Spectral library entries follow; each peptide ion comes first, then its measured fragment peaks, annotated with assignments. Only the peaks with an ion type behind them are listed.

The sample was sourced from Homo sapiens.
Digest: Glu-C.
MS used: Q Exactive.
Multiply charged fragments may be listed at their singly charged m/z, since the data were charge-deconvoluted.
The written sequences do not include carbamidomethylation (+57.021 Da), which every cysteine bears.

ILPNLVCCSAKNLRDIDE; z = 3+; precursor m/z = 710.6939
> 1903.900 999 y16
> 1886.878 176 y16-NH3
> 1806.847 418 y15
> 1789.822 94 y15-NH3
> 1692.805 372 y14
> 1674.790 12 y14-H2O
> 1579.719 400 y13
> 1480.651 599 y12
> 1320.620 76 y11
> 1160.589 82 y10
> 1073.559 57 y9
> 1002.520 81 y8
> 874.426 120 y7
> 760.386 54 y6
> 660.814 36 y11(2+)
> 647.298 35 y5
> 424.256 53 int(PNLV)
> 325.188 238 int(LPN)
> 263.087 25 y2
> 228.134 37 int(NL)
> 227.175 83 b2
> 212.103 282 int(PN)
> 200.139 38 int(AK)
> 199.181 287 a2
> 184.108 50 int(PN-CO)
> 148.060 39 y1
ID confidence: very high